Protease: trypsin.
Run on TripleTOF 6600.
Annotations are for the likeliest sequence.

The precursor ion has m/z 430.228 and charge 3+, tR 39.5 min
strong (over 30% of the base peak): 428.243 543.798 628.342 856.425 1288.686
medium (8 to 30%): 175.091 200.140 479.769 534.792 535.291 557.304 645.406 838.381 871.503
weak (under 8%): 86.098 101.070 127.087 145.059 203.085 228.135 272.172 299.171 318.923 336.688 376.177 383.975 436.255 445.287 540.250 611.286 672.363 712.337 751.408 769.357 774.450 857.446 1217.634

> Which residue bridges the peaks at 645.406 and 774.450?
The difference is 129.044, which corresponds to glutamate (E), residue mass 129.043.

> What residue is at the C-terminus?
Arginine [R].

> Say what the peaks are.
y4 445.29, y6 645.41, y7 774.45, y8 871.50, y8^2 436.26, y9^2 479.77, y10^2 543.80, y11 1217.63, b2 203.09, y10-H2O^2 534.79, y10-NH3^2 535.29, a2 175.09, imm(L/I) 86.10, imm(Q) 101.07

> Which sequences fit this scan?
AMQSPESIAAKR (prob. 99%)
Looks chimeric with: SGTADFMK (2+), giving b2 145.06, y4 540.25, y5 611.29, y6 712.34, y7 769.36